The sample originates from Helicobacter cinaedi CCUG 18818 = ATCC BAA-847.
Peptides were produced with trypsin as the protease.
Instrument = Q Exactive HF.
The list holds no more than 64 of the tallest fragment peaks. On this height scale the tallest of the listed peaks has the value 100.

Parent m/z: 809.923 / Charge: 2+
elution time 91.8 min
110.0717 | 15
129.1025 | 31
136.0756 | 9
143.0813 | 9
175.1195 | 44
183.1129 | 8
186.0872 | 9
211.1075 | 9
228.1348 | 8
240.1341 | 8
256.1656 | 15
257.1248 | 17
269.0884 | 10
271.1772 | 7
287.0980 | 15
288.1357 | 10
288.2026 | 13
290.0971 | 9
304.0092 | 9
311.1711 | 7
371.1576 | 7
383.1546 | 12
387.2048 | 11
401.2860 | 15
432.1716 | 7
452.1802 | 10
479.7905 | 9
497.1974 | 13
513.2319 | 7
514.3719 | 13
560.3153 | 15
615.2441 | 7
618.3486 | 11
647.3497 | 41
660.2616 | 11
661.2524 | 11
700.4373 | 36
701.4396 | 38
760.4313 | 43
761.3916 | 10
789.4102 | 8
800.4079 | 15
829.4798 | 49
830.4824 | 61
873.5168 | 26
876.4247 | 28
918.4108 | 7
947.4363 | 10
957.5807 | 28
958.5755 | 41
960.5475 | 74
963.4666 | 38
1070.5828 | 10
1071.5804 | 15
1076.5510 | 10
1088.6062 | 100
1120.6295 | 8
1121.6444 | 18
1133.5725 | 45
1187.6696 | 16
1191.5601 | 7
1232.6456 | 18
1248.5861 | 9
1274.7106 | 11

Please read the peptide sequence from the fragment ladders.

The neutral mass calculated from the precursor m/z 809.923 and charge 2+ is 1617.831 Da.

y ladder, starting at 19.018 for water plus a proton, read from the C-terminus:
y1 175.1195: +156.1017 = R
y? 560.3153: +385.1958 = residues left unassigned
y? 647.3497: +87.0344 = S
y? 760.4313: +113.0816 = L/I
y? 873.5168: +113.0855 = L/I
y? 960.5475: +87.0307 = S
y? 1088.6062: +128.0587 = Q
y? 1187.6696: +99.0634 = V
y? 1274.7106: +87.0410 = S
Last y ion to MH+: 344.13 = residues left unassigned

Reading the b ions from the N-terminus, with a proton (1.007) as the start:
b2 143.0813: +142.0740 = possibly A + A
b? 432.1716: +289.0903 = a gap that fits C(+57.02) + E (order open)

From b 143.0813, y 1274.7106 and the neutral mass: 202.05 = a gap that fits D + S (order open)

Reading, N- to C-terminus: (142.0740 Da)(202.05 Da)SVQSLLS(385.1958 Da)R (unresolved stretches are given as masses). L stands for leucine or isoleucine, which have the same mass.

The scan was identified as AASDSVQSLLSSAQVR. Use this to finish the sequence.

- AA: calculated 142.074, observed 142.0740
- SD: calculated 202.059, observed 202.05
- SAQV: calculated 385.196, observed 385.1958
Its calculated mass is 1617.832 Da, and the precursor gives 1617.831.

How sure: 99%
What each peak is: 143.08 is b2, 175.12 is y1, 290.10 is int SDS, 432.17 is b5, 513.23 is b6-H2O, 560.32 is y5, 647.35 is y6, 760.43 is y7, 873.52 is y8, 960.55 is y9, 1071.58 is y10-NH3, 1088.61 is y10, 1187.67 is y11, 1274.71 is y12